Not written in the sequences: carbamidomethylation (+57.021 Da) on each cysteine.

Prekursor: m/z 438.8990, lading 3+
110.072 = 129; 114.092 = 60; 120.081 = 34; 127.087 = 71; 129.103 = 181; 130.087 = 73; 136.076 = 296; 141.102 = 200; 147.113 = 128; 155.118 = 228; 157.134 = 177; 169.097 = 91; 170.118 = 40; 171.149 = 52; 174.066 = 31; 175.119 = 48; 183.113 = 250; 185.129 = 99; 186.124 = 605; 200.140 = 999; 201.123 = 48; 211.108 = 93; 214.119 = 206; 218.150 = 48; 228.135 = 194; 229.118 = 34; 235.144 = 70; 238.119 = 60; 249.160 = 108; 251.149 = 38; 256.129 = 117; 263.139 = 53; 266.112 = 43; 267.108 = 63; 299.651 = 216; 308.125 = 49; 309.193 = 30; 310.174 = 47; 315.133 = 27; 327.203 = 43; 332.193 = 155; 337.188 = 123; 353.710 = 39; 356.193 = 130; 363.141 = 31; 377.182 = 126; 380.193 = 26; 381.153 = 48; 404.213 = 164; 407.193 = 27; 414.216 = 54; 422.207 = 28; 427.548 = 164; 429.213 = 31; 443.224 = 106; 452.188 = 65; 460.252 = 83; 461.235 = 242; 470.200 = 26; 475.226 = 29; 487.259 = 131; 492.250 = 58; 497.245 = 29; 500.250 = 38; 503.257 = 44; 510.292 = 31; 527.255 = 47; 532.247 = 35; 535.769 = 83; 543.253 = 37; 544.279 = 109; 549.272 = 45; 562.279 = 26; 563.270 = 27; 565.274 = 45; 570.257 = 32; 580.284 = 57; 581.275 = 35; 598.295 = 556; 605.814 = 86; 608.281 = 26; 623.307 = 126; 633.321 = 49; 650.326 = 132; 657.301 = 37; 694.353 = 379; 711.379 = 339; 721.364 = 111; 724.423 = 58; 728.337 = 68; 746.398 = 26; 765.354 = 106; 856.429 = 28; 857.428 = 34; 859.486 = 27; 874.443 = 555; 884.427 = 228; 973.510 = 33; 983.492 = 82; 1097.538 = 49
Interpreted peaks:
110.072: imm. H
129.103: y_1-H2O
130.087: y_1-NH3
136.076: imm. Y
147.113: y_1
186.124: NV-CO internal
200.140: a_2
201.123: y_2-NH3
211.108: b_2-NH3
214.119: NV internal
218.150: y_2
228.135: b_2
235.144: VY-CO internal
251.149: IH internal
263.139: VY internal
267.108: HE internal
299.651: y_5^2+
315.133: ENA internal
327.203: INV internal
332.193: y_3
356.193: y_6^2+
363.141: HEN-H2O internal
377.182: NVY internal
380.193: IHE internal
381.153: HEN internal
414.216: YIH internal
429.213: y_7-NH3^2+
443.224: y_4-H2O
452.188: HENA internal
461.235: y_4
487.259: y_8^2+
492.250: b_8^2+
535.769: y_9-NH3^2+
543.253: YIHE internal
544.279: y_9^2+
549.272: b_9^2+
580.284: y_5-H2O
598.295: y_5
694.353: y_6-NH3
711.379: y_6
856.429: y_7-H2O
874.443: y_7
973.510: y_8
983.492: b_8
1097.538: b_9
Ranking:
1. NINVYIHENAK, 99%
Mods: none
Elemental formula: C58H91N17O18
Precursor error: +1.8 ppm
Intensity explained: 64%
Protein match: Insulin-like peptide INSL6 (INSL6, Q9Y581)
Protein positions: 136-146
Organism: Homo sapiens

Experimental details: The analysed material came from Homo sapiens. Fragmentation used: HCD.